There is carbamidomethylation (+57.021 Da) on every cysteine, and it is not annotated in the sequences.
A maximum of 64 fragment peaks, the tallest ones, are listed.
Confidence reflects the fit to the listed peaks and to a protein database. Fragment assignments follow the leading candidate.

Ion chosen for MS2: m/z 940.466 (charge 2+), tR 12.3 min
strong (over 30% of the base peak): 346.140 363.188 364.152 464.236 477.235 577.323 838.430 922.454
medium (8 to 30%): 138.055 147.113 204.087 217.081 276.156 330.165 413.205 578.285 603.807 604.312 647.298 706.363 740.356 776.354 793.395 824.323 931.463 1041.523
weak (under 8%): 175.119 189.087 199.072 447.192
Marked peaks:
* 175.119 = y1 +R
* 363.188 = y3 +MG
* 464.236 = y4 +T
* 577.323 = y5 +I
* 1041.523 = y9
* 931.463 = precursor-H2O++
Suggested sequence: KYGYEVVDTFTITMGR
Confidence: 90%
PTMs: none; Calculated mass: 1878.9186 Da; Intensity explained: 41%; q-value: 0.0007; Precursor neutral mass: 1878.917 Da; Order not fixed by the main ion series: K1-V7, D8-T11, M14-G15

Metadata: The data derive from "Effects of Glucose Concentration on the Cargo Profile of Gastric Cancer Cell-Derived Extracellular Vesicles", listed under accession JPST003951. The origin of the sample is Mus musculus. The sample: strain: GAN-KP gastric cancer cells; material: extracellular vesicles from conditioned medium. Protease for the digest: trypsin. Acquisition was done on Q Exactive.